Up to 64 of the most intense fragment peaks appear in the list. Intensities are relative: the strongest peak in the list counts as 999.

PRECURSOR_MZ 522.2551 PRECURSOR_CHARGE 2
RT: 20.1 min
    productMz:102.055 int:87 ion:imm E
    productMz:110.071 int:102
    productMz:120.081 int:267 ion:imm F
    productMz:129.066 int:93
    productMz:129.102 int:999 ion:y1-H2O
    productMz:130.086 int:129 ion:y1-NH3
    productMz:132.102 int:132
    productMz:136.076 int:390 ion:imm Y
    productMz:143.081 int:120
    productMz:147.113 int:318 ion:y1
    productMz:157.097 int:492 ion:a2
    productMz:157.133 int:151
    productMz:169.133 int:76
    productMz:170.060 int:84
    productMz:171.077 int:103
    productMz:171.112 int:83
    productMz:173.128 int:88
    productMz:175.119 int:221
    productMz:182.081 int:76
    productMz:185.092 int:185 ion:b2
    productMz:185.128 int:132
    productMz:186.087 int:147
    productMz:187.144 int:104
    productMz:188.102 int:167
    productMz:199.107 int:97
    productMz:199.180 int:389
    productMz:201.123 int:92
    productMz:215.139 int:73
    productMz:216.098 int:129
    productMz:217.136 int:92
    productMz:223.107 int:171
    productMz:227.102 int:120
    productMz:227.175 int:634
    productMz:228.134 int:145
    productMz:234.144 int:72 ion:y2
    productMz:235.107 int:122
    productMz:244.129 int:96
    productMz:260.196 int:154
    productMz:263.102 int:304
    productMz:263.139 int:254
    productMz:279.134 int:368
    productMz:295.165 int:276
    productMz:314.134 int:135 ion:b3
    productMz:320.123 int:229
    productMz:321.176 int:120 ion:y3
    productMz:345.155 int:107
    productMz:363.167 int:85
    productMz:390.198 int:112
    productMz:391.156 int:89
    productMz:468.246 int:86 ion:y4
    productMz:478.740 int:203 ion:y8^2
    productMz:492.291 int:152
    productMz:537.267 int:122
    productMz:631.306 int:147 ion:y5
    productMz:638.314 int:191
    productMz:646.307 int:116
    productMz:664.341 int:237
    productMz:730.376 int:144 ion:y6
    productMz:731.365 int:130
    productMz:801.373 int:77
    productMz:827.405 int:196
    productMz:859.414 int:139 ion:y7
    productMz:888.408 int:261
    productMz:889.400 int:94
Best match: SPEVYFSSK
Conf.: confident
Modified residues: none | Error: -1.4 ppm | Cleavages seen: 8 of 8 | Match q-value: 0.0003

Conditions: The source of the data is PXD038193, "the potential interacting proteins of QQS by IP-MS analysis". The material is from Arabidopsis thaliana. Sample details: material: anthers; time: flower stage 12-15; genotype: QQS overexpression (35S:QQS-Flag); extract: anti-FLAG immunoprecipitation. Peptides were generated by digestion with trypsin. Instrument: LTQ, HCD.